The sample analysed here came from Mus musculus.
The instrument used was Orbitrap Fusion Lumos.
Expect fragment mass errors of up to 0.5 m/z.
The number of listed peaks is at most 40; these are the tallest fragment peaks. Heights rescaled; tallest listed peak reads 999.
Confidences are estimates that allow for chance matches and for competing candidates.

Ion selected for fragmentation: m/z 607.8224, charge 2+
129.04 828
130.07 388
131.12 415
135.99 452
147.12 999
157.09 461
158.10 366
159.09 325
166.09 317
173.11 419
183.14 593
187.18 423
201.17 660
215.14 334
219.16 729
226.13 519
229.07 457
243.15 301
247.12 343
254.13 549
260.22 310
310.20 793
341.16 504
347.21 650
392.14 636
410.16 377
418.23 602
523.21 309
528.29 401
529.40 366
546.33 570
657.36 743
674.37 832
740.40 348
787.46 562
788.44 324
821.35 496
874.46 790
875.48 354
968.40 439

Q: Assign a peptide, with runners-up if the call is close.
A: (-17.03)-QAASSLQQASLK (confident)

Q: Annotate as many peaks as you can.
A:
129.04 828 unknown
130.07 388 unknown
131.12 415 unknown
135.99 452 unknown
147.12 999 y1+
157.09 461 unknown
158.10 366 unknown
159.09 325 unknown
166.09 317 b2-NH3+
173.11 419 unknown
183.14 593 b2+
187.18 423 unknown
201.17 660 unknown
215.14 334 unknown
219.16 729 unknown
226.13 519 a3+
229.07 457 unknown
243.15 301 unknown
247.12 343 unknown
254.13 549 b3+
260.22 310 y2+
310.20 793 unknown
341.16 504 b4+
347.21 650 y3+
392.14 636 unknown
410.16 377 b5-H2O+
418.23 602 y4+
523.21 309 b6-H2O+
528.29 401 unknown
529.40 366 unknown
546.33 570 y5+
657.36 743 unknown
674.37 832 y6+
740.40 348 unknown
787.46 562 y7+
788.44 324 y7+ isotope
821.35 496 unknown
874.46 790 y8+
875.48 354 y8+ isotope
968.40 439 unknown

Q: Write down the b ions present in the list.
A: b2, b3 and b4.